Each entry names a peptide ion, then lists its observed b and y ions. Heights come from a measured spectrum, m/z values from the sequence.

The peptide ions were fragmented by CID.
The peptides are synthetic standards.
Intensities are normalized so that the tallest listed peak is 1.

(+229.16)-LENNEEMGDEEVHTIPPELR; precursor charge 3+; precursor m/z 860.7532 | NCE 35
- (288.203,0.11) y2+
- (306.179,0.01) y5++
- (343.254,0.03) b1+
- (472.297,0.08) b2+
- (481.775,0.07) y8++
- (514.298,0.03) y4+
- (531.309,0.03) y9++
- (586.340,0.02) b3+
- (595.830,0.02) y10++
- (611.351,1.00) y5+
- (660.351,0.06) y11++
- (700.383,0.04) b4+
- (717.865,0.02) y12++
- (724.435,0.20) y6+
- (746.376,0.03) y13++
- (811.896,0.07) y14++
- (825.483,0.34) y7+
- (829.425,0.31) b5+
- (876.417,0.01) y15++
- (878.388,0.26) b13++
- (928.912,0.43) b14++
- (940.938,0.03) y16++
- (958.468,0.15) b6+
- (962.542,0.30) y8+
- (985.454,0.30) b15++
- (997.960,0.01) y17++
- (1033.981,0.02) b16++
- (1054.981,0.02) y18++
- (1061.610,0.04) y9+
- (1082.507,0.01) b17++
- (1089.508,0.10) b7+
- (1119.503,0.02) y19++
- (1146.530,0.09) b8+
- (1190.653,0.02) y10+
- (1203.570,0.05) b19++
- (1261.557,0.12) b9+
- (1319.695,0.01) y11+
- (1390.599,0.03) b10+
- (1491.744,0.02) y13+
- (1519.642,0.07) b11+
- (1618.710,0.12) b12+

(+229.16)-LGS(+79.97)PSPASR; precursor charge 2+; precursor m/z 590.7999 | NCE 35
- (175.119,0.02) y1+
- (343.254,0.03) b1+
- (400.276,0.03) b2+
- (419.676,0.01) y8++
- (430.241,0.27) y4+
- (517.273,0.01) y5+
- (567.274,0.05) b3+
- (614.326,1.00) y6+
- (751.359,0.03) b5+
- (838.345,0.02) y8+
- (919.449,0.02) b7+
- (1006.481,0.02) b8+

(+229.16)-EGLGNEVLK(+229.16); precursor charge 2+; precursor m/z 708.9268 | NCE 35
- (359.213,0.30) b1+
- (376.276,0.52) y1+
- (416.234,0.21) b2+
- (489.360,0.49) y2+
- (501.313,0.21) y7++
- (529.318,0.35) b3+
- (586.340,0.16) b4+
- (588.428,0.44) y3+
- (700.383,1.00) b5+
- (717.471,0.11) y4+
- (829.425,0.53) b6+
- (831.514,0.14) y5+
- (888.535,0.58) y6+
- (928.494,0.48) b7+
- (1001.619,0.11) y7+
- (1041.578,0.47) b8+
- (1058.641,0.61) y8+

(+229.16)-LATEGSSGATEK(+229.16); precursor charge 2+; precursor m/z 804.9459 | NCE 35
- (343.254,0.42) b1+
- (376.276,0.52) y1+
- (414.291,0.31) b2+
- (505.318,0.25) y2+
- (515.339,0.26) b3+
- (547.780,0.22) y9++
- (606.366,0.30) y3+
- (633.822,0.07) y11++
- (644.382,0.72) b4+
- (677.403,0.17) y4+
- (701.403,0.25) b5+
- (734.425,0.53) y5+
- (788.435,0.41) b6+
- (821.457,0.29) y6+
- (875.467,0.25) b7+
- (908.489,0.25) y7+
- (932.489,0.12) b8+
- (965.510,1.00) y8+
- (1003.526,0.21) b9+
- (1094.553,0.30) y9+
- (1104.573,0.18) b10+
- (1195.600,0.61) y10+
- (1233.616,0.42) b11+
- (1266.637,0.67) y11+

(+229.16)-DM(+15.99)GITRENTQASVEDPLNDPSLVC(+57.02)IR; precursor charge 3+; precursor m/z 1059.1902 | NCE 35
- (345.197,0.04) b1+
- (448.234,0.03) y3+
- (642.342,0.03) y11++
- (696.343,0.03) b10++
- (699.856,0.03) y12++
- (731.862,0.04) b11++
- (775.378,0.04) b12++
- (824.912,0.05) b13++
- (844.471,1.00) y7+
- (857.427,0.08) y15++
- (889.433,0.12) b14++
- (946.947,0.70) b15++
- (959.498,0.04) y8+
- (995.473,0.03) b16++
- (1048.529,0.01) b7+
- (1073.541,0.03) y9+
- (1109.036,0.05) b18++
- (1166.550,0.97) b19++
- (1283.678,0.69) y11+
- (1364.668,0.03) b23++
- (1398.705,0.07) y12+
- (1416.187,0.04) y25++
- (1501.226,0.03) b25++
- (1527.747,0.03) y13+
- (1549.748,0.03) b12+
- (1713.848,0.01) y15+
- (1892.886,0.03) b15+

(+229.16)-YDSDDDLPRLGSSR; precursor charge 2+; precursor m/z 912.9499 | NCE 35
- (393.234,0.03) b1+
- (406.204,0.01) y4+
- (443.267,0.05) y8++
- (500.780,0.03) y9++
- (508.260,0.37) b2+
- (519.289,0.05) y5+
- (558.294,0.04) y10++
- (595.292,0.02) b3+
- (659.323,0.18) y12++
- (675.390,0.01) y6+
- (710.319,0.51) b4+
- (716.837,0.03) y13++
- (738.862,0.01) b11++
- (772.442,0.12) y7+
- (782.378,0.02) b12++
- (825.346,0.78) b5+
- (885.526,0.86) y8+
- (940.373,1.00) b6+
- (1000.553,0.50) y9+
- (1053.457,0.10) b7+
- (1115.580,0.31) y10+
- (1230.607,0.01) y11+
- (1306.611,0.02) b9+
- (1317.639,0.19) y12+
- (1419.695,0.01) b10+
- (1432.666,0.01) y13+
- (1650.781,0.02) b13+

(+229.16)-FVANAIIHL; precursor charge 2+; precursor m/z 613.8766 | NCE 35
- (269.161,0.32) y2+
- (377.239,0.02) b1+
- (382.245,0.10) y3+
- (476.307,0.02) b2+
- (495.329,0.01) y4+
- (547.344,0.03) b3+
- (548.329,1.00) b8++
- (661.387,0.05) b4+
- (732.424,0.22) b5+
- (751.446,0.01) y7+
- (845.508,0.54) b6+
- (850.515,0.01) y8+
- (958.592,0.99) b7+

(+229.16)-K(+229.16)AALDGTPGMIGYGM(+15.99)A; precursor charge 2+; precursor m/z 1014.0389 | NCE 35
- (457.175,0.02) y4+
- (514.197,0.07) y5+
- (587.428,0.09) b1+
- (627.281,0.09) y6+
- (635.382,0.19) b9++
- (658.465,0.07) b2+
- (700.902,0.40) b10++
- (729.502,0.07) b3+
- (757.444,0.27) b11++
- (758.321,0.22) y7+
- (785.955,0.25) b12++
- (815.343,0.01) y8+
- (842.586,0.12) b4+
- (867.487,0.25) b13++
- (895.997,0.39) b14++
- (912.395,0.59) y9+
- (957.613,1.00) b5+
- (969.515,0.13) b15++
- (1014.635,0.06) b6+
- (1070.464,0.21) y11+
- (1115.682,0.87) b7+
- (1185.491,0.01) y12+
- (1212.735,0.01) b8+
- (1269.757,0.05) b9+
- (1298.576,0.01) y13+
- (1400.797,0.21) b10+
- (1440.650,0.01) y15+
- (1513.881,0.28) b11+
- (1570.903,0.05) b12+
- (1733.966,0.02) b13+
- (1790.988,0.01) b14+

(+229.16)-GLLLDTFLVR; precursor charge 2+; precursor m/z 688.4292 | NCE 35
- (274.187,0.01) y2+
- (287.192,0.09) b1+
- (387.271,0.01) y3+
- (400.276,0.17) b2+
- (513.360,0.22) b3+
- (534.340,0.02) y4+
- (626.444,0.14) b4+
- (635.388,1.00) y5+
- (741.471,0.93) b5+
- (750.414,0.08) y6+
- (842.518,0.12) b6+
- (863.499,0.13) y7+
- (976.583,0.13) y8+
- (989.587,0.18) b7+
- (1089.667,0.04) y9+
- (1102.671,0.16) b8+
- (1201.739,0.10) b9+

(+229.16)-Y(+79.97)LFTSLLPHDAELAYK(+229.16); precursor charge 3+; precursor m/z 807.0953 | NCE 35
- (376.276,0.17) y1+
- (473.200,0.10) b1+
- (539.339,0.22) y2+
- (586.284,0.02) b2+
- (588.317,0.07) y8++
- (610.376,0.20) y3+
- (636.843,0.24) y9++
- (691.360,1.00) b9++
- (693.385,0.23) y10++
- (723.460,0.18) y4+
- (733.352,0.06) b3+
- (748.873,0.11) b10++
- (749.927,0.12) y11++
- (784.392,0.09) b11++
- (793.443,0.19) y12++
- (834.400,0.03) b4+
- (843.967,0.02) y13++
- (848.913,0.22) b12++
- (852.503,0.09) y5+
- (905.455,0.18) b13++
- (917.501,0.02) y14++
- (921.432,0.02) b5+
- (923.540,0.11) y6+
- (940.974,0.23) b14++
- (974.043,0.01) y15++
- (1022.505,0.12) b15++
- (1034.516,0.04) b6+
- (1038.567,0.13) y7+
- (1147.600,0.38) b7+
- (1175.626,0.02) y8+
- (1272.679,0.09) y9+
- (1381.712,0.09) b9+
- (1385.763,0.02) y10+

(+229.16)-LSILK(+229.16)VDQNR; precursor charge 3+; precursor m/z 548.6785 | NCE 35
- (175.119,0.04) y1+
- (343.254,0.06) b1+
- (417.220,0.53) y3+
- (430.286,0.05) b2+
- (494.790,0.02) y6++
- (507.360,0.31) b5++
- (532.247,0.05) y4+
- (556.894,0.07) b6++
- (607.875,0.04) y8++
- (614.407,1.00) b7++
- (631.316,0.03) y5+
- (651.391,0.13) y9++
- (656.454,0.03) b4+
- (678.437,0.08) b8++
- (735.458,0.20) b9++